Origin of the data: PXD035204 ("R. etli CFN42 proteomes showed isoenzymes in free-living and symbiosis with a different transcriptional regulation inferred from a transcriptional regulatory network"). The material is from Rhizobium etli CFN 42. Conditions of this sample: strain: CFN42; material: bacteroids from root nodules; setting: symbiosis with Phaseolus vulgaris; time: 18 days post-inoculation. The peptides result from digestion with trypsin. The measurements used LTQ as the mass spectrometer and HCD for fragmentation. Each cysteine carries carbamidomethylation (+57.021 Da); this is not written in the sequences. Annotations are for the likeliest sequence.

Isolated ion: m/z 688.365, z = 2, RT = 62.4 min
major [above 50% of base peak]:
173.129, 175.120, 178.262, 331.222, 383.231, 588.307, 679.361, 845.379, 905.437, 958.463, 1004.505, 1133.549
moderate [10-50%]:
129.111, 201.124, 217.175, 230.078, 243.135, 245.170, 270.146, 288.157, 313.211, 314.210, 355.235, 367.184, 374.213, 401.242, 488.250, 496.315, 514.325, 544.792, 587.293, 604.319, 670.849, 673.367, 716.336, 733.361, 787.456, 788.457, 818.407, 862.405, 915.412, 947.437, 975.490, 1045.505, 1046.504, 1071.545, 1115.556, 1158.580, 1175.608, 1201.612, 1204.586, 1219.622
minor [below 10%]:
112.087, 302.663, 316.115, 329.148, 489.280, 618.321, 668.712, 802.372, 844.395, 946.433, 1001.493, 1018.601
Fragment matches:
- 112.087: R-NH3 immonium
- 173.129: a2
- 175.120: y1
- 201.124: b2
- 243.135: internal-IE
- 270.146: b3-H2O
- 288.157: b3
- 313.211: y2-H2O
- 314.210: internal-ISL
- 331.222: y2
- 367.184: y6++
- 383.231: b4-H2O
- 401.242: b4
- 488.250: y8++
- 496.315: b5-H2O
- 514.325: b5
- 544.792: y9++
- 587.293: y5-NH3
- 588.307: y10++
- 604.319: y5
- 679.361: parent-H2O++
- 716.336: y6-NH3
- 733.361: y6
- 844.395: y7-H2O
- 845.379: y7-NH3
- 862.405: y7
- 958.463: y8-NH3
- 975.490: y8
- 1045.505: b10
- 1046.504: b10 13C
- 1071.545: y9-NH3
- 1158.580: y10-NH3
- 1175.608: y10
- 1201.612: b11
Peptide call: SISLIEESGERR
How sure: very strong
Elemental formula: C56H98N18O22 | Cleavages seen: 8 of 11 | Protein's organism: Rhizobium etli | Order taken from the database: S1-I2, S8-E10